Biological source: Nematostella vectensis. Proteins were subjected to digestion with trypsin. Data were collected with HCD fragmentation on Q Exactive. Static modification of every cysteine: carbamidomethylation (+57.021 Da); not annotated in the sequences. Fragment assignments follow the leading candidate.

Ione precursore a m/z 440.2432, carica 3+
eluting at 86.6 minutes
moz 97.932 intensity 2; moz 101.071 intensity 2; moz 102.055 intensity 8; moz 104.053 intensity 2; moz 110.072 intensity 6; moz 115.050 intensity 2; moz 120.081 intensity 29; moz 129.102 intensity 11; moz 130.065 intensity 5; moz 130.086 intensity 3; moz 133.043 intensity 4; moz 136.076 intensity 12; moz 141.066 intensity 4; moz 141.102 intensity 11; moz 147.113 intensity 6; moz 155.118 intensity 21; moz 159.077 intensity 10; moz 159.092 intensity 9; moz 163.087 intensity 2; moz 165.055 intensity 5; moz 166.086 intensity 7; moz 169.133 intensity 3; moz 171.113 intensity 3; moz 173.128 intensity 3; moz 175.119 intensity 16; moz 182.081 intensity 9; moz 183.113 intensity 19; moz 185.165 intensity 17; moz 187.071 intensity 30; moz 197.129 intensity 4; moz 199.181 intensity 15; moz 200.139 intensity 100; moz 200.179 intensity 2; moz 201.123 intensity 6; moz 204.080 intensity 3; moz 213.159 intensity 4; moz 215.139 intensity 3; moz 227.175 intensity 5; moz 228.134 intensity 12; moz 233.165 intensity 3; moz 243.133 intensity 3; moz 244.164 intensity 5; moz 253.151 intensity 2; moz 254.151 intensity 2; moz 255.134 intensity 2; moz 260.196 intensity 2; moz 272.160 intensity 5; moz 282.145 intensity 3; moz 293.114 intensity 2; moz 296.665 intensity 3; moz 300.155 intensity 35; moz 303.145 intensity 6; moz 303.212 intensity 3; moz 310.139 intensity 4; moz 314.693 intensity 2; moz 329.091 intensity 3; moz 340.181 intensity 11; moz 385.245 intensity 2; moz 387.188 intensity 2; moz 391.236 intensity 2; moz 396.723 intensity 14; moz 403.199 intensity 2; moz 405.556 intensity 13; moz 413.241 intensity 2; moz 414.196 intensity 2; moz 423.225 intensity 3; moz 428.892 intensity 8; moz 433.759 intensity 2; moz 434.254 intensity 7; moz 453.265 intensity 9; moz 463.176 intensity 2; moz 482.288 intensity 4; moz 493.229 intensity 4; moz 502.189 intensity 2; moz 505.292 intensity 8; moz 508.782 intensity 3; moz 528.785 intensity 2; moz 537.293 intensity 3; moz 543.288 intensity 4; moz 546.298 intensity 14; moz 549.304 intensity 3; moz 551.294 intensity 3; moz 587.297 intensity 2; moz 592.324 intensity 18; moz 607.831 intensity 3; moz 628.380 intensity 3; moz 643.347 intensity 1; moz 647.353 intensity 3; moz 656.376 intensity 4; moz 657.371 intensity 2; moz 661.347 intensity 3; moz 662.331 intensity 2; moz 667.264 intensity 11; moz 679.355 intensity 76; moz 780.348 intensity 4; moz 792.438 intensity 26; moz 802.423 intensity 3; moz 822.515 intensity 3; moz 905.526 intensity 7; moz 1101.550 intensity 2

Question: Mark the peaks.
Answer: {"200.139": "a2", "679.355": "y6", "300.155": "int IGE", "187.071": "int GE", "792.438": "y7", "183.113": "int IS-H2O", "592.324": "y5", "175.119": "y1", "199.181": "int LI-CO", "396.723": "y7(2+)", "546.298": "y10(2+)", "228.134": "b2", "340.181": "y6(2+)", "159.077": "int SA", "453.265": "y8(2+)", "505.292": "y4", "102.055": "Imm-E", "434.254": "y3", "905.526": "y8", "201.123": "int IS", "227.175": "int LI", "141.066": "int SA-H2O", "243.133": "int EL", "303.212": "y2", "296.665": "y5(2+)", "215.139": "int EL-CO", "508.782": "y9-H2O(2+)", "661.347": "y6-H2O", "537.293": "y10-H2O(2+)", "171.113": "int IG", "173.128": "int IS-CO", "282.145": "int IGE-H2O", "413.241": "int IGEL", "662.331": "y6-NH3", "253.151": "y4(2+)", "104.053": "Imm-M", "414.196": "b4"}

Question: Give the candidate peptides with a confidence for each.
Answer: NIGELISSAMKR
Confidence in the match: 0.99

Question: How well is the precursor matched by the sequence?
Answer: We calculate m/z 440.2431, so the error is +0.2 ppm.

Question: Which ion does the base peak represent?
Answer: m/z 200.139 is due to a2, that is, the first 2 residues (NI), charge 1+, minus CO.